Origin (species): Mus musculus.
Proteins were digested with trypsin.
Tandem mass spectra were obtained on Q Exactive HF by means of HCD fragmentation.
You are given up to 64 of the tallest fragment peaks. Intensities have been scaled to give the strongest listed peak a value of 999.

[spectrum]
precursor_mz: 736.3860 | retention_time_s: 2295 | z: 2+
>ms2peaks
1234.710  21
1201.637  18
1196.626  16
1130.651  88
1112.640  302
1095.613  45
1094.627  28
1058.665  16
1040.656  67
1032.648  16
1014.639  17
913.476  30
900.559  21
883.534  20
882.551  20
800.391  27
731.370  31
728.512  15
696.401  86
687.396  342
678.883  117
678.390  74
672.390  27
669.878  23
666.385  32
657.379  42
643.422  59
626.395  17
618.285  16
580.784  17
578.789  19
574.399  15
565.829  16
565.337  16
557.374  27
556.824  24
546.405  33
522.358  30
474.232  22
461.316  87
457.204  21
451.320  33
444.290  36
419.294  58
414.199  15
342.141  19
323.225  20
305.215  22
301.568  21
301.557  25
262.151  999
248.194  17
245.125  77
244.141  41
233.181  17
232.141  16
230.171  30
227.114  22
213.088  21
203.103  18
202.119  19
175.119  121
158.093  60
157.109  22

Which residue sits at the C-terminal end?
R (arginine).

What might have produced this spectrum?
(+304.21)-RLS(+79.97)LGSPDSR (prob. 0.99)

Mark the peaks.
- 175.119: y1
- 262.151: y2
- 474.232: y4
- 618.285: y6
- 731.370: y7
- 461.316: b1
- 574.399: b2
- 157.109: y1-H2O
- 158.093: y1-NH3
- 244.141: y2-H2O
- 245.125: y2-NH3
- 457.204: y4-NH3
- 800.391: y8-H3PO4
- 913.476: y9-H3PO4
- 557.374: b2-NH3
- 643.422: b3-H3PO4
- 900.559: b6-H3PO4
- 1112.640: b8-H3PO4
- 556.824: b8-H3PO4++
- 546.405: a2
- 687.396: precursor-H3PO4++
- 213.088: int PD
- 305.215: whole tag

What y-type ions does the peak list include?
y1, y2, y4, y6 and y7.

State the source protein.
Probable G-protein coupled receptor 162 (Gpr162, Q3UN16), residues 537 to 546.